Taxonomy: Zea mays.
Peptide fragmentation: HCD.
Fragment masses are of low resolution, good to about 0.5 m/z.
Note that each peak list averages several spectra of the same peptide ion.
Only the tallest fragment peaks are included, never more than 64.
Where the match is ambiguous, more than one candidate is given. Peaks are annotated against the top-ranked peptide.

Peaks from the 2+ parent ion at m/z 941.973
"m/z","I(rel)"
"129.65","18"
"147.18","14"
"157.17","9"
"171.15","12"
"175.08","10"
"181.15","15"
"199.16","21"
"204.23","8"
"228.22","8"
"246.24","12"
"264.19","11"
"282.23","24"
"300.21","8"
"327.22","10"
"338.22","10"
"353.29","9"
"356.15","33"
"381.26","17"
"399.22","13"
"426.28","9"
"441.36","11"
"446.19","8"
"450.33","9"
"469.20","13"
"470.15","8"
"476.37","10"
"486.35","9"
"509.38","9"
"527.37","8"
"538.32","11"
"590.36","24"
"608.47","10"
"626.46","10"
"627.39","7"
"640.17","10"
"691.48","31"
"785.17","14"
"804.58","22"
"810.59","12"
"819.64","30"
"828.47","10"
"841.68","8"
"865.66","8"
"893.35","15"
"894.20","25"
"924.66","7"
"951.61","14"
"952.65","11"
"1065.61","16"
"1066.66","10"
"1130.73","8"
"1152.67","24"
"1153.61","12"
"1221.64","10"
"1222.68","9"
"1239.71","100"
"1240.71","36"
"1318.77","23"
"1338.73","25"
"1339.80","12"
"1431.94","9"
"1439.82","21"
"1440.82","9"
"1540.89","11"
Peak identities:
* 147.18 = y1+ or a2+
* 157.17 = b2-H2O+
* 175.08 = b2+
* 228.22 = b3-H2O+ or y2-H2O+
* 246.24 = y2+ or b3+
* 426.28 = b5-H2O+
* 476.37 = y4+
* 527.37 = b6-H2O+
* 590.36 = y5+
* 626.46 = b7-H2O+
* 691.48 = y6+
* 804.58 = y7+
* 819.64 = y15++
* 951.61 = y8+
* 1065.61 = y9+
* 1066.66 = y9+ isotope
* 1152.67 = y10+
* 1153.61 = y10+ isotope
* 1239.71 = y11+
* 1240.71 = y11+ isotope
* 1338.73 = y12+
* 1339.80 = y12+ isotope
* 1439.82 = y13+
* 1440.82 = y13+ isotope
* 1540.89 = y14+
Peptide call: SSAPTTVSSNFLTNTEVK
ID confidence: 0.99
Formula: C80H131N21O31; Share of listed intensity explained: 50%; Cleavages seen: 13 of 17; Residues the ladder does not order: T15-K18